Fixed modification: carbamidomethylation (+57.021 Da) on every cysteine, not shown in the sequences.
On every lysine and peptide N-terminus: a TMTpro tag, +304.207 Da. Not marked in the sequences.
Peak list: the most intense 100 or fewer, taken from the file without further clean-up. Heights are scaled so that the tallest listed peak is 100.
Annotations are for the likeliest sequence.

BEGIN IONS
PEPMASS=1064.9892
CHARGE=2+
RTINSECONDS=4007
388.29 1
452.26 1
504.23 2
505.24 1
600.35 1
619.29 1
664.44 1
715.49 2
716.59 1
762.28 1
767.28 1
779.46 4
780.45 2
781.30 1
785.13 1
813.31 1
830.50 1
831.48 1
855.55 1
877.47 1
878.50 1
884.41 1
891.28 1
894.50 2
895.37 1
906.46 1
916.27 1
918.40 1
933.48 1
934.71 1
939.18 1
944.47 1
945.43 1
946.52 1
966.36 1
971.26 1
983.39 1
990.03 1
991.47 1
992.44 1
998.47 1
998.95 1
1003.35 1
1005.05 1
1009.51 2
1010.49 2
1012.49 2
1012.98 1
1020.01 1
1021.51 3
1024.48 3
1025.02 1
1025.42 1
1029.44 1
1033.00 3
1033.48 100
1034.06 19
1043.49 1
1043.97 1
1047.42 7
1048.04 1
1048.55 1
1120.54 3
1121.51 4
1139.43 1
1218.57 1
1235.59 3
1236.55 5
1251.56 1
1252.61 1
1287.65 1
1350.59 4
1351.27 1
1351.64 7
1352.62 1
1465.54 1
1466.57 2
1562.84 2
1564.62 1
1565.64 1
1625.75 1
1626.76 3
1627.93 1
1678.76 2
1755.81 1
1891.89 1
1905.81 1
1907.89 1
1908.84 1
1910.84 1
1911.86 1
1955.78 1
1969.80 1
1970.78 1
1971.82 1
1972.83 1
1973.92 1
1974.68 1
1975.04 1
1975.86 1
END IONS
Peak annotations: 504.23 (y4) | 1235.59 (y10) | 1350.59 (y11 +D) | 894.50 (b5) | 1009.51 (b6 +D) | 1121.51 (b7-NH3) | 505.24 (y4 isotope) | 895.37 (b5 isotope)
Likeliest peptide: M(ox)LVDDDELVCDEAER (confidence 90%)
Mods: oxidation on M1
Error: +0.6 ppm
Intensity explained: 7%
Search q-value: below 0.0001
Protein: Polynucleotide kinase PNKP phosphatase domain-containing protein (KY5_7462, A0A291QKX8)
Position in protein: 146-160
Species: Streptomyces formicae
Neutral mass: 2127.964 Da
Order taken from the database: M1-D4, E7-D11, E12-R15

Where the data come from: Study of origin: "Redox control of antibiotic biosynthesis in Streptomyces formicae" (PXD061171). The sample was sourced from Streptomyces formicae. Sample details: material: whole-cell biomass; medium: SFM agar; time: 5 days growth. Digestion of the proteins employed trypsin. Acquisition details: instrument Orbitrap Eclipse, fragmentation CID. Fragments were measured at unit resolution, so match them within 0.5 m/z.